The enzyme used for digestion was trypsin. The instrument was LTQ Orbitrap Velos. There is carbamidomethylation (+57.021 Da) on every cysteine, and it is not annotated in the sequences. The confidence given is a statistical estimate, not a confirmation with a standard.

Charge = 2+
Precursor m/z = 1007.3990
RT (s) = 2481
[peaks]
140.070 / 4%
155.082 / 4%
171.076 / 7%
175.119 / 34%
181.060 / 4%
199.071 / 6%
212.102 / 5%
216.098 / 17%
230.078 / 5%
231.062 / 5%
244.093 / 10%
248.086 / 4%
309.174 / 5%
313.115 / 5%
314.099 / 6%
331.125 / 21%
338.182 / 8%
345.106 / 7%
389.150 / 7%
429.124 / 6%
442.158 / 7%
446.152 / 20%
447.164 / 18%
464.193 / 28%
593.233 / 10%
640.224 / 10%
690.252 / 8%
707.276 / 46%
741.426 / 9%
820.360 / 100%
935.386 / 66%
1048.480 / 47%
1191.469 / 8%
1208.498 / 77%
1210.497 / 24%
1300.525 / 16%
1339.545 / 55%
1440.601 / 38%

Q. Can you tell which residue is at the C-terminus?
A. Arginine, symbol R.

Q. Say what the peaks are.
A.
175.119 y1
199.071 b2-NH3
216.098 b2
230.078 internal-ND
231.062 internal-DD
244.093 internal-DQ
313.115 b3-H2O
314.099 b3-NH3
331.125 b3
345.106 internal-NDD
389.150 internal-CLD
429.124 b4-NH3
446.152 b4
447.164 y3-NH3
464.193 y3
593.233 y4
690.252 y5-NH3
707.276 y5
820.360 y6
935.386 y7
1048.480 y8
1191.469 y9-NH3
1208.498 y9
1339.545 y10
1440.601 y11

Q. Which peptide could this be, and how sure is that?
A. TNDDQTMCLDINECER
Estimated probability: 99%

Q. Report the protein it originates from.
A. Fibrillin-1 (FBN1, P35555), residues 1882 to 1897.

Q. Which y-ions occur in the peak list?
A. y1, y3, y4, y5, y6, y7, y8, y9, y10 and y11.

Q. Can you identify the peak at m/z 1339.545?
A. At m/z 1339.545 the ion is y10, which denotes the last 10 residues (MCLDINECER), charge 1+.